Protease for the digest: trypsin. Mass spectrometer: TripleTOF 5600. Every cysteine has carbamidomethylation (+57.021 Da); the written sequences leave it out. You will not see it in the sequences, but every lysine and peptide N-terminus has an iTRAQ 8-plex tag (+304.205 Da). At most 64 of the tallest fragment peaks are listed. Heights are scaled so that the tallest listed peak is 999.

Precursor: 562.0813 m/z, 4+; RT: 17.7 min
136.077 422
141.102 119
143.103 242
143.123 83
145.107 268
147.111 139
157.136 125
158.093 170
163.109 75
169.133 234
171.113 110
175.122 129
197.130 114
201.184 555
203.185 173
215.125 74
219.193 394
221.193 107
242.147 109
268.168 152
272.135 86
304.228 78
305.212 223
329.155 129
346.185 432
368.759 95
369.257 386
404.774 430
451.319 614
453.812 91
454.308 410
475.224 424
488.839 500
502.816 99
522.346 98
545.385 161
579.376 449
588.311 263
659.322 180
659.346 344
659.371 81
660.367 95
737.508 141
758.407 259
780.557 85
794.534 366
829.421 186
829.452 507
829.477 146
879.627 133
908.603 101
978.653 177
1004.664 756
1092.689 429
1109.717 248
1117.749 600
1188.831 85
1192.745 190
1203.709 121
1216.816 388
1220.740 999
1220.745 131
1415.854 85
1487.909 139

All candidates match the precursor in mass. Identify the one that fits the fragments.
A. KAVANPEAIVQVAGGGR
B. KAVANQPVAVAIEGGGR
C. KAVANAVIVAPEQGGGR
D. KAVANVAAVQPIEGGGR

B (KAVANQPVAVAIEGGGR).

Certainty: very high, 99%
Fragment ions:
y1-NH3 158.093
y1 175.122
int. AVA 242.147
y3-NH3 272.135
cleaved tag 305.212
y4-NH3 329.155
y4 346.185
b1++ 369.257
b2++ 404.774
b3++ 454.308
y5 475.224
y6 588.311
y7 659.346
b1 737.508
y8 758.407
a2 780.557
y9 829.452
a3 879.627
b4 978.653
b5 1092.689
b6-NH3 1203.709
b6 1220.745
b9 1487.909
Probably mixed in: KGPLIVYGTEGAK/4 at m/z 562.09, with y1 451.319, y3 579.376, b2 794.534, b4 1004.664, b5 1117.749, b6 1216.816